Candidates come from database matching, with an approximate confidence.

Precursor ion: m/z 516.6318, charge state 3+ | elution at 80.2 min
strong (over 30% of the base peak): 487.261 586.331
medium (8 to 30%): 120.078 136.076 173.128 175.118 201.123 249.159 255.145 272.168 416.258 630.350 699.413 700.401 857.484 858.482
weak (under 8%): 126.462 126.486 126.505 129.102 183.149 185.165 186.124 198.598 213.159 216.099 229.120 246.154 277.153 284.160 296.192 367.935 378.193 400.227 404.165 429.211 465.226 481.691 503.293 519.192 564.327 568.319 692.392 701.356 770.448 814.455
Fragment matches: y1 +R at 175.118; y2 +P at 272.168; y3 +Q at 400.227; y4 +S at 487.261; y5 +V at 586.331; y6 +L at 699.413; y7 +A at 770.448; y8 +S at 857.484; b2 +LY at 277.153; b3 +T at 378.193; b4 +S at 465.226; y2-NH3 at 255.145; y5-H2O at 568.319; a2 at 249.159; internal-SI-CO at 173.128; internal-LV-CO at 185.165; internal-SI at 201.123; internal-LV at 213.159; internal-SQ at 216.099; imm Y at 136.076
Match: LYTSIISALVSQPR
Probability: 99%
Calculated mass: 1546.8719 Da
Precursor error: +1.1 ppm
Explained intensity: 65%
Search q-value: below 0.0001
From protein: CASTOR ACT domain-containing protein (SMACR_06586, A0A8S9A018)
Observed mass: 1546.874 Da
Order not fixed by the main ion series: L1-Y2

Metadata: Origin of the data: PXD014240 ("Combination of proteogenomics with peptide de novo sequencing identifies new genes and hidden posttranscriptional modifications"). The sample analysed here came from Sordaria macrospora. The protein sample was treated with trypsin for digestion.